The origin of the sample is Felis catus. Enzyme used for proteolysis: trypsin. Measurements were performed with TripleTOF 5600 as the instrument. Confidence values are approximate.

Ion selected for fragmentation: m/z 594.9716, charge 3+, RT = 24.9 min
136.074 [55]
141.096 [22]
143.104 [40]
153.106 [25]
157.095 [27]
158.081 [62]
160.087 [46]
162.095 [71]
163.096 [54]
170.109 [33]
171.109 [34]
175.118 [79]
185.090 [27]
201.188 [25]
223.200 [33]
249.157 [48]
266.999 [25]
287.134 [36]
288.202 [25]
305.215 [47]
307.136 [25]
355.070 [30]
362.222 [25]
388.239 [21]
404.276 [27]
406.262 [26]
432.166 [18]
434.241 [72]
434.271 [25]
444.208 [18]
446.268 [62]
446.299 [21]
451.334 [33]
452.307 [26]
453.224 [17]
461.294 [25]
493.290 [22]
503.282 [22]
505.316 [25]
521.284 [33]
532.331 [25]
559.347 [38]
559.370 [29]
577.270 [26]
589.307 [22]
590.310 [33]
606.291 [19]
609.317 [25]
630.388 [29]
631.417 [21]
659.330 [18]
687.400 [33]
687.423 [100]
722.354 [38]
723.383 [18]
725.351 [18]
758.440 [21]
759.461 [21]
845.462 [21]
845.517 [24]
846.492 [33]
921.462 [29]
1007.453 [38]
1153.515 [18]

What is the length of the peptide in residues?
It has 15 residues.

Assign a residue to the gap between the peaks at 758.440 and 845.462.
The peaks are 87.022 apart, matching serine (S) with residue mass 87.032.

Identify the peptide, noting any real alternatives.
1. [iTRAQ8plex]-ESSNTDSAGALGTLR, probability 0.99

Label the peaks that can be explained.
| m/z | ion |
|---|---|
| 687.423 | y7+ |
| 175.118 | y1+ |
| 446.268 | y4+ |
| 559.347 | y5+ |
| 722.354 | b4+ |
| 1007.453 | b7-H2O+ |
| 287.134 | internal-SAGA |
| 521.284 | b2+ |
| 590.310 | b3-H2O+ |
| 630.388 | y6+ |
| 406.262 | a1+ |
| 288.202 | y2+ |
| 493.290 | a2+ |
| 503.282 | b2-H2O+ |
| 589.307 | precursor-NH3+++ |
| 845.462 | y9+ |
| 758.440 | y8+ |
| 1153.515 | b9+ |

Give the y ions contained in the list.
y1, y2, y4, y5, y6, y7, y8 and y9.

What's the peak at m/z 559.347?
m/z 559.347 is due to y5+, that is, the last 5 residues (LGTLR), charge 1+.